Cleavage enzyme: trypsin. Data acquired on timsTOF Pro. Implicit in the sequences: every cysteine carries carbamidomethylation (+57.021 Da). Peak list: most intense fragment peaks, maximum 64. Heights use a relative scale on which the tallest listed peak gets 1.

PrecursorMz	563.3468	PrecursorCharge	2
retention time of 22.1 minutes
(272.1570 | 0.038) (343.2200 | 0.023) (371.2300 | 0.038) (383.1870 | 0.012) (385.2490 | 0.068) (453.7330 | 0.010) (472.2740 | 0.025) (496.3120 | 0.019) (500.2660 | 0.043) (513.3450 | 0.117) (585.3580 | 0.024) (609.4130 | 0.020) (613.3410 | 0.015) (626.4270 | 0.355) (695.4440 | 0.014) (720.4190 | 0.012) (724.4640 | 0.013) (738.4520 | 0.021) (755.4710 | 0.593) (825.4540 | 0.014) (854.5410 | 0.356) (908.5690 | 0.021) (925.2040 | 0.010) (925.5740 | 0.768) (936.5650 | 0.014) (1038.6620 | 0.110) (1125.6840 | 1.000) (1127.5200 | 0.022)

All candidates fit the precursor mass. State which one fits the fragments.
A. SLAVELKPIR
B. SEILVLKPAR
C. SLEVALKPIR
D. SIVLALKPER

A: SLAVELKPIR.

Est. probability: 99%
Ions assigned: y3 (385.2490) | y4 (513.3450) | y5 (626.4270) | y6 (755.4710) | y7 (854.5410) | y8 (925.5740) | y9 (1038.6620) | b3 (272.1570) | b4 (371.2300) | b5 (500.2660) | b6 (613.3410) | y4-NH3 (496.3120) | y6-NH3 (738.4520) | a5 (472.2740) | a6 (585.3580) | parent (1125.6840)